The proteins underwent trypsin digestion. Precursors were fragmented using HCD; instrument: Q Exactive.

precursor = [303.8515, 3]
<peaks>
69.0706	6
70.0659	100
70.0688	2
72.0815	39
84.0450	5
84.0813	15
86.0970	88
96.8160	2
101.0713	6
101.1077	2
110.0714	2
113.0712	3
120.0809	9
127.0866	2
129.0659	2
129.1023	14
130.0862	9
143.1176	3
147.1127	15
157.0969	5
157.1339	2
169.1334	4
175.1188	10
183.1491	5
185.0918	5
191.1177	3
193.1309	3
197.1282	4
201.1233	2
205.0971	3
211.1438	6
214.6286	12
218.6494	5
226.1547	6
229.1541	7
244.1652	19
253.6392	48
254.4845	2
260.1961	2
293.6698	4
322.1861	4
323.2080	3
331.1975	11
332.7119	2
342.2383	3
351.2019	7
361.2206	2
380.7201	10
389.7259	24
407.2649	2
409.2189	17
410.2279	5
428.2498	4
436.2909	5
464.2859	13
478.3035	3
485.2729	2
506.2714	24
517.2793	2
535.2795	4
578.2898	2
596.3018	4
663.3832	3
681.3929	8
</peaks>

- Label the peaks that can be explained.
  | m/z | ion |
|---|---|
| 147.1127 | y(1) +K |
| 244.1652 | y(2) +P |
| 331.1975 | y(3) +S |
| 428.2498 | y(4) +P |
| 214.6286 | y(4)^2 |
| 485.2729 | y(5) +G |
| 211.1438 | b(2) +IP |
| 129.1023 | y(1)-18 |
| 130.0862 | y(1)-17 |
| 226.1547 | y(2)-18 |
| 157.0969 | y(3)-18^2 |
| 681.3929 | y(7)-18 |
| 389.7259 | y(8)-18^2 |
| 193.1309 | b(2)-18 |
| 407.2649 | b(4)-18 |
| 464.2859 | b(5)-18 |
| 183.1491 | a(2) |
| 185.0918 | int(PS) |
| 70.0659 | imm. P |
| 84.0813 | imm. K-17 |
| 86.0970 | imm. L/I |
| 101.1077 | imm. K |

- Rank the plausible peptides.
  IPLTGPSPK
Confidence: 0.99

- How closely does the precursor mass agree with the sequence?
  Since the calculated m/z is 303.8516, the error works out to -0.5 ppm.

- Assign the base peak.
  The signal at m/z 70.0659 corresponds to imm. P, namely the immonium ion of proline.